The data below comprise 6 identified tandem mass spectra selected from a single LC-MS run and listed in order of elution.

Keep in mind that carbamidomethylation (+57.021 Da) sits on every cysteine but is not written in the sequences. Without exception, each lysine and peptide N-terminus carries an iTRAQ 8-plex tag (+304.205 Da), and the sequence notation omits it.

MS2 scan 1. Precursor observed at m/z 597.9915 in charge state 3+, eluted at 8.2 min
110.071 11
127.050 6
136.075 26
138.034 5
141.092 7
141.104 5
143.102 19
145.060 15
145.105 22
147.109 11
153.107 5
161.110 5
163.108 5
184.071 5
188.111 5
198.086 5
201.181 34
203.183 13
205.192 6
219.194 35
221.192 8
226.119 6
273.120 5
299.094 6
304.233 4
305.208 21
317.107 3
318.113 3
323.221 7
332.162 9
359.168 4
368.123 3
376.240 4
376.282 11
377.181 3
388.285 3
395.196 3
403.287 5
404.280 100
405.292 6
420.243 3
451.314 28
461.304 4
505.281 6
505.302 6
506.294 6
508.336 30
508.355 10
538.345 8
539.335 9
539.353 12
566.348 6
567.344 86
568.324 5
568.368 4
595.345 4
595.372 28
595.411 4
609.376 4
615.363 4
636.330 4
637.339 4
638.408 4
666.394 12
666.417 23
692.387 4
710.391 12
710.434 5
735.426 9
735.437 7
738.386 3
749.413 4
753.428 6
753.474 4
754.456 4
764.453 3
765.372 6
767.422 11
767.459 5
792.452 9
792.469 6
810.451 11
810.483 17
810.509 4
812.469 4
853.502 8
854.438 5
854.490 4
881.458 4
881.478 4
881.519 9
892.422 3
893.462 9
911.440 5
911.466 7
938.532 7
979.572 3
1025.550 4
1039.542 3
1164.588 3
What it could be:
1) VYVSGAGSGDSGK - firm, 99%
Explained intensity: 49% | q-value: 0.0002 | Observed mass: 1790.953 Da | Order not shown by the fragments: none
Peak identities: 451.314 is y1+, 508.336 is y2+, 595.372 is y3+, 710.391 is y4+, 767.422 is y5+, 854.438 is y6+, 911.466 is y7+, 1039.542 is y9+, 404.280 is b1+, 567.344 is b2+, 666.417 is b3+, 810.451 is b5+, 881.519 is b6+, 938.532 is b7+, 1025.550 is b8+, 692.387 is y4-H2O+, 749.413 is y5-H2O+, 893.462 is y7-H2O+, 735.437 is b4-H2O+, 792.452 is b5-H2O+, 376.282 is a1+, 539.353 is a2+, 638.408 is a3+, 853.502 is a6+, 127.050 is internal SG-H2O, 145.060 is internal SG, 273.120 is internal SGAG, 317.107 is internal GSGD, 136.075 is immonium Y

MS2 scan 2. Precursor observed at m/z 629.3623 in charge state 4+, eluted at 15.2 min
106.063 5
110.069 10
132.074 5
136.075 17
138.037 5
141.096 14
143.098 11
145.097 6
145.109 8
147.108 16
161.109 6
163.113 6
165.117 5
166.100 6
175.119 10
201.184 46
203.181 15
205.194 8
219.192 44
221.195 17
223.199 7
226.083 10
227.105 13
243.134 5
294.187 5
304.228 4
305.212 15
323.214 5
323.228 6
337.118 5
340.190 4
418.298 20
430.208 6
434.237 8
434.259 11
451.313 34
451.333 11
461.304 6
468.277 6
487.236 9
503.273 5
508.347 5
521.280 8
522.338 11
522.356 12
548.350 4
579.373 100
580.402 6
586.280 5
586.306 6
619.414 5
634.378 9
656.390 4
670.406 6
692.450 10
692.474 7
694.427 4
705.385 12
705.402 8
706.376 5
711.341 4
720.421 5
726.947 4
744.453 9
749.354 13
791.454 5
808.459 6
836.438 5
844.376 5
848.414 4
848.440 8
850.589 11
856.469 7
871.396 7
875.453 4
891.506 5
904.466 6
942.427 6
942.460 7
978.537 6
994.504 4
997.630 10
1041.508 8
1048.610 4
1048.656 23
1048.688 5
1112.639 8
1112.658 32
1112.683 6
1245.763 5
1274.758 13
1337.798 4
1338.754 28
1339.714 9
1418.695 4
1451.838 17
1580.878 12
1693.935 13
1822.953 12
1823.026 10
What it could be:
1) LKM(+15.99)DPELENQIGAK - firm, 99%
Explained intensity: 34% | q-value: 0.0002 | Observed mass: 2513.420 Da | Order not shown by the fragments: P5-E6, N9-Q10
Peak identities: 451.313 is y1+, 522.356 is y2+, 579.373 is y3+, 692.450 is y4+, 418.298 is b1+, 850.589 is b2+, 997.630 is b3+, 1112.658 is b4+, 1338.754 is b6+, 1451.838 is b7+, 1580.878 is b8+, 1822.953 is b10+, 1048.656 is b4-CH4SO+, 1274.758 is b6-CH4SO+, 305.212 is intact tag

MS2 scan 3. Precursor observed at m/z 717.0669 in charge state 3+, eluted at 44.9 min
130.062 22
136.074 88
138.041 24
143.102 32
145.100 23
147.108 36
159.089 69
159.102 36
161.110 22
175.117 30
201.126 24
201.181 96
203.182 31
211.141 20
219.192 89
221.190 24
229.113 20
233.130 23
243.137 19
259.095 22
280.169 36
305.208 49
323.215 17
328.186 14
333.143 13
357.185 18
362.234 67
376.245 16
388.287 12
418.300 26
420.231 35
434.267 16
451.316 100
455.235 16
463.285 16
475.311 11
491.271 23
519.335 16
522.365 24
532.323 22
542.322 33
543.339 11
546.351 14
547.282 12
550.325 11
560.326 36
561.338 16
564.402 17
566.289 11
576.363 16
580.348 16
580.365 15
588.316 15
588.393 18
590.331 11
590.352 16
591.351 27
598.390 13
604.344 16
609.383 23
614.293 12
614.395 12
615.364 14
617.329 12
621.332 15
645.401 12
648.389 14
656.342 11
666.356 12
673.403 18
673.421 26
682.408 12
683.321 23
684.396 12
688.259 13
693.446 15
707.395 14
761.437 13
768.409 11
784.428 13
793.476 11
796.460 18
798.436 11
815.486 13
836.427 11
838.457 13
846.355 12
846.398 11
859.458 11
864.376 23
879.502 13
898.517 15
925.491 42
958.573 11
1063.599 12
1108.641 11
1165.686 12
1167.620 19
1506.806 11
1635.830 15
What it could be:
1) TLYNELEVVEGM(+15.99)K - good, 90%
Explained intensity: 14% | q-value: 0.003 | Observed mass: 2148.179 Da | Order not shown by the fragments: T1-L2, L6-E7, G11-M12
Peak identities: 451.316 is y1+, 328.186 is y3++, 784.428 is y4+, 519.335 is b2+, 682.408 is b3+, 796.460 is b4+, 925.491 is b5+, 1167.620 is b7+, 136.074 is immonium Y

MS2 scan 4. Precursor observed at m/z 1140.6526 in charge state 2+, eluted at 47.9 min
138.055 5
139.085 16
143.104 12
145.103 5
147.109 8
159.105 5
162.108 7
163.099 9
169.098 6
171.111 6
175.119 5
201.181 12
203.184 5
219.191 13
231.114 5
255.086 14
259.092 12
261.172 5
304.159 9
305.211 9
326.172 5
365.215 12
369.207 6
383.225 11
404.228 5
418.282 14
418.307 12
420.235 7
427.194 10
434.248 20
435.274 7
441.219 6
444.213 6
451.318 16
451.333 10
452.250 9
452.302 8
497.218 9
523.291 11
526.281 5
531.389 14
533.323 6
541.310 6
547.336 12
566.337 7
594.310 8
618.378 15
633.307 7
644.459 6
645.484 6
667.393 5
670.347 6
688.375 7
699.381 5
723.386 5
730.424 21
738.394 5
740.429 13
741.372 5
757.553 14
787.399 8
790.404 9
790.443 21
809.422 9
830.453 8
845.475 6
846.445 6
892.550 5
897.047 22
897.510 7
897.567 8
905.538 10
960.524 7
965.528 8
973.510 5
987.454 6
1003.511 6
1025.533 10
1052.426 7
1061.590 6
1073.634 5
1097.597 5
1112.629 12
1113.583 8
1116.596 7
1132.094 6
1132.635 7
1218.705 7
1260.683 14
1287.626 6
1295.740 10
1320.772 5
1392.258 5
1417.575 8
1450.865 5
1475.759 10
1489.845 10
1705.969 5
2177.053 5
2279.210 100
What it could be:
1) LLLITNSDYLYTDK - good, 90%
Explained intensity: 9% | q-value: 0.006 | Observed mass: 2279.291 Da | Order not shown by the fragments: L1-L2, T5-L10
Peak identities: 451.318 is y1+, 566.337 is y2+, 667.393 is y3+, 830.453 is y4+, 531.389 is b2+, 644.459 is b3+, 757.553 is b4+, 1450.865 is b10+, 305.211 is intact tag

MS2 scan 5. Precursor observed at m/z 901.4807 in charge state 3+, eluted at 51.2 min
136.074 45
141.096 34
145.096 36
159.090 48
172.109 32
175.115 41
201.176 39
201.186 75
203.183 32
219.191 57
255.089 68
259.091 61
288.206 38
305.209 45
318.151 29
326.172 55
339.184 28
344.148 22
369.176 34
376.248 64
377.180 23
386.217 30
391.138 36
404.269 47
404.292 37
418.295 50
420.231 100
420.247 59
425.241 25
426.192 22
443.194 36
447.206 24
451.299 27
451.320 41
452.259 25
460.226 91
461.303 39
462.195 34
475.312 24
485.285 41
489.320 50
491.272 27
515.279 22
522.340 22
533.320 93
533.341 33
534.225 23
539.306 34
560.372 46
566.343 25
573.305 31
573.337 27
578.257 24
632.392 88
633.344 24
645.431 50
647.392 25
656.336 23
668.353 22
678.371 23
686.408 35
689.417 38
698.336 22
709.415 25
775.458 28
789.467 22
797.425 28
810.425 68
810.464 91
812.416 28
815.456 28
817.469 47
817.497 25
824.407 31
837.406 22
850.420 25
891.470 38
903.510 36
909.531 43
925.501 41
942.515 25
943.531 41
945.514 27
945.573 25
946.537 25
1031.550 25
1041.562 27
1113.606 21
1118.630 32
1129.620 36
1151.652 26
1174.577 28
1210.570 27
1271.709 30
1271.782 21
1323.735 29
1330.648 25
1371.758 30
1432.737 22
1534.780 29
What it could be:
1) DIVGQQINVTCEVQQLLGNNR - firm, 99%
Explained intensity: 20% | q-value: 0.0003 | Observed mass: 2701.420 Da | Order not shown by the fragments: I7-V9, C11-E12, Q14-L16, G18-R21
Peak identities: 460.226 is y4+, 573.305 is y5+, 942.515 is y8+, 1041.562 is y9+, 1330.648 is y11+, 420.247 is b1+, 533.320 is b2+, 632.392 is b3+, 689.417 is b4+, 817.469 is b5+, 945.514 is b6+, 1271.709 is b9+, 443.194 is y4-NH3+, 797.425 is y7-NH3+, 925.501 is y8-NH3+, 305.209 is intact tag
Probable second peptide in the scan: AIASQQSGAFTWEIVPVEVPGGR/3 at m/z 901.82, with 485.285 is y5+, 560.372 is b3+, 775.458 is b5+, 903.510 is b6+

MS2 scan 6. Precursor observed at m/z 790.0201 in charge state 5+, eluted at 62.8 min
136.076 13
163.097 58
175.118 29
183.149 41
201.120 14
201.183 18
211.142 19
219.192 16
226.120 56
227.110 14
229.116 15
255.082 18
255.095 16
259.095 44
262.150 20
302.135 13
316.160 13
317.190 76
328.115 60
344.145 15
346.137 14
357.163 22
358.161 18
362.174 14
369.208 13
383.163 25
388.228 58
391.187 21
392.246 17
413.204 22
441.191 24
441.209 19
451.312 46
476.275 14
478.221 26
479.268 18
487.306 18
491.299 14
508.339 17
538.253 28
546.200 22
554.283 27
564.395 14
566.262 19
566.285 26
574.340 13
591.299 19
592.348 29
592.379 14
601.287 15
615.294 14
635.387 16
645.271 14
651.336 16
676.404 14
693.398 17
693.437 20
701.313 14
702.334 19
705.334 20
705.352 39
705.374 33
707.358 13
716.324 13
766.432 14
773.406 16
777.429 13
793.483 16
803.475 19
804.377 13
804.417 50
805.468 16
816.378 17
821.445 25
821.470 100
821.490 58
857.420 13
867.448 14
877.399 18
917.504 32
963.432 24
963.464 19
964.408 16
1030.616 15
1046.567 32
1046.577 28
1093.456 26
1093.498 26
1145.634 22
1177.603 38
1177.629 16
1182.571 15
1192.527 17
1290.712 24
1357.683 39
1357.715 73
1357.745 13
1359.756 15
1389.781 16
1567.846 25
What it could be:
1) SSLTQPQMLVVSDLDDVFVPLPDDLLVNLSESR - firm, 99%
Explained intensity: 32% | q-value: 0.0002 | Observed mass: 3945.064 Da | Order not shown by the fragments: L3-T4, P6-Q7, V11-V19, P20-L21, P22-D23, D24-L25
Peak identities: 175.118 is y1+, 262.150 is y2+, 391.187 is y3+, 478.221 is y4+, 591.299 is y5+, 705.352 is y6+, 804.417 is y7+, 917.504 is y8+, 1145.634 is y10+, 1357.683 is y12+, 1567.846 is y14+, 392.246 is b1+, 479.268 is b2+, 693.398 is b4+, 821.470 is b5+, 1046.577 is b7+, 1177.629 is b8+, 1290.712 is b9+, 1389.781 is b10+, 1177.603 is y21-NH3++, 574.340 is b3-H2O+, 302.135 is internal VSD, 328.115 is internal PDD, 344.145 is internal DLD, 538.253 is internal PLPDD, 554.283 is internal PDDLL, 651.336 is internal PLPDDL

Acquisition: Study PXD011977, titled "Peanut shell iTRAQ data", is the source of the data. The origin of the sample is Arachis hypogaea. For digestion, trypsin was used. What were the spectra measured on? TripleTOF 5600.